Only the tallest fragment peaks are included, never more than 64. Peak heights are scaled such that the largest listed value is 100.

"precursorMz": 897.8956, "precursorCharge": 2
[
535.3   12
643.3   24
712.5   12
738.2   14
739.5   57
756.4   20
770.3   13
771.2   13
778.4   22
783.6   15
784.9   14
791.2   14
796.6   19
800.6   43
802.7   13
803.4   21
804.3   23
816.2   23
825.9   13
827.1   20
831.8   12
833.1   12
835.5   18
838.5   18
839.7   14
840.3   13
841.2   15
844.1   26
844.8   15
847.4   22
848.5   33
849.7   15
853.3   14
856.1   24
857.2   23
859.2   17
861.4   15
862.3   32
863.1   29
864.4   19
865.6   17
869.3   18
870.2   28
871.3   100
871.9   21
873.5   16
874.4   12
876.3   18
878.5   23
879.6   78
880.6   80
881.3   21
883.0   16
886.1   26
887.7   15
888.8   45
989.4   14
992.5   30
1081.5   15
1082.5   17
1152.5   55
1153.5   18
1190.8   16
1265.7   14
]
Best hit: SDDPDLC[Carbamidomethyl]VDNELGFAK
P(correct): 90%
Alternative assignments: none found
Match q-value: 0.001
Neutral mass: 1793.777 Da
Order not shown by the fragments: S1-D3, P4-D5, V8-D9, N10-E11, L12-K16
Explained peaks: y(13)(2+) = 739.5; y(10) = 1152.5; precursor-18(2+) = 888.8; y(9) = 992.5; b(6) = 643.3; y(7) = 778.4; b(7) = 803.4; y(10) 13C = 1153.5; y(11) = 1265.7; y(5) = 535.3

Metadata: The enzyme used for digestion was trypsin. Precursors were fragmented using CID. Fragment masses are of low resolution, good to about 0.5 m/z.